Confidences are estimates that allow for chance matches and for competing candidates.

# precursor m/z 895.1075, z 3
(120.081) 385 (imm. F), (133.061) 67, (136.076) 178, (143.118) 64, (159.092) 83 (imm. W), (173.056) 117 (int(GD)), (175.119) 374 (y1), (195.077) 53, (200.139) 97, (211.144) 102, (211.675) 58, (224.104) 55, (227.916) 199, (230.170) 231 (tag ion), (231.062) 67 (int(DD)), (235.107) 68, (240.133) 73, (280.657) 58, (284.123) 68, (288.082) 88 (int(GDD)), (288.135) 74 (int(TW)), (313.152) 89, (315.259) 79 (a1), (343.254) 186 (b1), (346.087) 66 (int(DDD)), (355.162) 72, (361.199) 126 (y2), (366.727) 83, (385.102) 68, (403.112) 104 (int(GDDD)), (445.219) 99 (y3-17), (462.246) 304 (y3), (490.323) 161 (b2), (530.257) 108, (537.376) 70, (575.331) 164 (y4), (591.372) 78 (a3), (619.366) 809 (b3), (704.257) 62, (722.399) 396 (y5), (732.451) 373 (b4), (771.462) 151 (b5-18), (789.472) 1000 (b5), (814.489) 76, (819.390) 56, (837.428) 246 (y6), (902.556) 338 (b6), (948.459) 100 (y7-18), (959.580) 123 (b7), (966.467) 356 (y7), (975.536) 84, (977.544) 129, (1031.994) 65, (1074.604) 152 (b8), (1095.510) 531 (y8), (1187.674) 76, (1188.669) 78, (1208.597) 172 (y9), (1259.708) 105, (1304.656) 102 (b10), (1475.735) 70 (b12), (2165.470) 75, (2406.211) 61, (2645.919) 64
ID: (tmt)-IFELGLGDDDGNLEEDFITWR
Est. probability: 0.99
Modifications: a TMT 6/10/11-plex tag on the N-terminus; Theoretical neutral mass: 2682.3016 Da; Protein match: NADPH--cytochrome P450 reductase (POR, P16435); Protein's organism: Homo sapiens; Measured neutral mass: 2682.301 Da

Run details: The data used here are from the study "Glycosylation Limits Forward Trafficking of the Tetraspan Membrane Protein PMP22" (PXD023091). Species: Homo sapiens. The study asks how N-glycosylation and ER quality control factors limit plasma membrane trafficking of PMP22 and its Charcot-Marie-Tooth disease variants. Myc-tagged wild type, glycosylation-deficient N41Q and unstable L16P PMP22 were expressed in HEK293 cells and co-immunoprecipitated with anti-myc beads; interacting proteins were quantified by TMT 6-plex against mock (untagged) controls. The sample: strain: HEK293; material: cell lysate; treatment: anti-myc co-immunoprecipitation (PMP22 bait); extract: anti-myc immunoprecipitate; method: TMT 6-plex, MudPIT LC-MS/MS. The digest was prepared with trypsin. Fragmentation was carried out by HCD.